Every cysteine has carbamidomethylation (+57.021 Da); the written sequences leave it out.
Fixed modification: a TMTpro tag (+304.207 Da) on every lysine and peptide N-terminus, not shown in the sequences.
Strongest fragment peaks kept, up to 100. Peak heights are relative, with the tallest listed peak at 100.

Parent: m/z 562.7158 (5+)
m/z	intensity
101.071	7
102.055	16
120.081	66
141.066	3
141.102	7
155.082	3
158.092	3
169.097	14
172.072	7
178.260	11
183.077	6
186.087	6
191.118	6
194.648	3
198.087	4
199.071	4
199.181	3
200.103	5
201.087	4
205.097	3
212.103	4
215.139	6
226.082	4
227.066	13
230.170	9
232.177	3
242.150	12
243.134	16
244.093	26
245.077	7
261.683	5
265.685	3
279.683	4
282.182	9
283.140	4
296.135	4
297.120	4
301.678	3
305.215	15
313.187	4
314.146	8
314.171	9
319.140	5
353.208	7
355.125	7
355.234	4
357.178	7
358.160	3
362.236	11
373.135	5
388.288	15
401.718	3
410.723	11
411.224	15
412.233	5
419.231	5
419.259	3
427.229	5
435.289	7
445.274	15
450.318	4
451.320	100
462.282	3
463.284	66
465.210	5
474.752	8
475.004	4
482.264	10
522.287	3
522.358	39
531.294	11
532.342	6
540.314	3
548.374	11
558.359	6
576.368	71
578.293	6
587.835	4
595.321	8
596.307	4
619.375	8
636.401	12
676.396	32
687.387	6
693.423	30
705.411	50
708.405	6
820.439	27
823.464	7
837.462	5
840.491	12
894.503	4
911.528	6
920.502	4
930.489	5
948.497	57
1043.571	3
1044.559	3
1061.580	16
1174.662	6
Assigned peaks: 101.071 = imm Q, 102.055 = imm E, 120.081 = imm F, 141.102 = internal PA-CO, 158.092 = internal AN-CO, 169.097 = internal PA, 172.072 = internal GN, 183.077 = internal EA-H2O, 186.087 = internal AN, 200.103 = internal QA, 201.087 = internal EA, 205.097 = internal FG, 212.103 = internal NP, 215.139 = internal TL, 227.066 = internal ED-H2O, 242.150 = internal QI, 243.134 = internal LE, 244.093 = internal DQ, 245.077 = internal ED, 261.683 = y(2)++, 282.182 = internal PAL, 283.140 = internal ANP, 305.215 = whole tag, 313.187 = internal IQA, 314.146 = internal QAN, 314.171 = internal ALE, 319.140 = internal FGN, 355.125 = internal EDQ-H2O, 355.234 = internal QII, 357.178 = internal DQI, 358.160 = internal LED, 362.236 = b(1), 373.135 = internal EDQ, 411.224 = internal PALE, 412.233 = y(5)-NH3++, 427.229 = internal IQAN, 435.289 = a(2), 445.274 = b(2)-H2O, 451.320 = y(1), 463.284 = b(2), 482.264 = internal PALEA, 522.358 = y(2), 548.374 = a(3), 558.359 = b(3)-H2O, 576.368 = b(3), 619.375 = y(3)-NH3, 636.401 = y(3), 676.396 = y(4)-NH3, 693.423 = y(4), 705.411 = b(4), 820.439 = b(5), 823.464 = y(5)-NH3, 840.491 = y(5), 894.503 = y(6)-NH3, 911.528 = y(6), 920.502 = a(6), 930.489 = b(6)-H2O, 948.497 = b(6), 1043.571 = b(7)-H2O, 1044.559 = b(7)-NH3, 1061.580 = b(7), 1174.662 = b(8)
Sequences that fit:
  GTLEDQIIQANPALEAFGNAK picked at isotope +1 | 80%
  GTLEDQIISANPLLEAFGNAK | 10%
The evidence is split between these peptides.
Measured neutral mass: 2808.543 Da (M+1 peak)

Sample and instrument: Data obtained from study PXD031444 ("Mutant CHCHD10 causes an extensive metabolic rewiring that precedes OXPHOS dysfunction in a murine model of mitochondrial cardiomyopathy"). Derived from Mus musculus. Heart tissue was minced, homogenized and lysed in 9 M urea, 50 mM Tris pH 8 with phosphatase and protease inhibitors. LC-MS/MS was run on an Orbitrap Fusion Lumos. Recorded for this sample: material: heart. Proteolysis: trypsin. MS2 spectra: HCD, acquired on Orbitrap Fusion Lumos.